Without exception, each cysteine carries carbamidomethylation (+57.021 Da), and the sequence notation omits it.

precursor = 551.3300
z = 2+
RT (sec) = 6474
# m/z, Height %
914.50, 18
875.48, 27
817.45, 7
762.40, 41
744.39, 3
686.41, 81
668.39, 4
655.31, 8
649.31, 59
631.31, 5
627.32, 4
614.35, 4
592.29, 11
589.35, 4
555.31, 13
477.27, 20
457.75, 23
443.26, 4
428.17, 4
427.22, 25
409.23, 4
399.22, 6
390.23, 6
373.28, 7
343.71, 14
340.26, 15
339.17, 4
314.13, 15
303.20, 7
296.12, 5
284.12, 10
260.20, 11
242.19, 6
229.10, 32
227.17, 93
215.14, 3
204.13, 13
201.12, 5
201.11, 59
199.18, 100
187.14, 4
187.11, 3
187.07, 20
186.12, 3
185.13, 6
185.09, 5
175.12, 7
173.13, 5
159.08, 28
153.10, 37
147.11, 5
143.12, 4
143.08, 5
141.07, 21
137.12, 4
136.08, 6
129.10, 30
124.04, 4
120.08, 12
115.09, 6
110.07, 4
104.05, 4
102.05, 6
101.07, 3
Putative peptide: LLLIGN(deam)SSVGK [very low, 35%]; LLIIGN(deam)SSVGK [very low, 30%]; ILIIGN(deam)SSVGK [very low, 30%]
Explained peaks (first sequence):
129.10  y(1)-H2O+
147.11  y(1)+
186.12  y(2)-H2O+
187.11  y(2)-NH3+
199.18  a(2)+
204.13  y(2)+
227.17  b(2)+
303.20  y(3)+
340.26  b(3)+
390.23  y(4)+
399.22  int. LIGN(deam)
477.27  y(5)+
592.29  y(6)+
631.31  y(7)-H2O+
649.31  y(7)+
744.39  y(8)-H2O+
762.40  y(8)+
875.48  y(9)+

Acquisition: organism=Homo sapiens. Experimental condition: material: prostate tissue, FFPE radical prostatectomy; method: Super-SILAC spike-in standard, Q Exactive; extract: whole cell protein extract, FASP digest, SAX fractionation. Digest: trypsin. The experiment used HCD for fragmentation.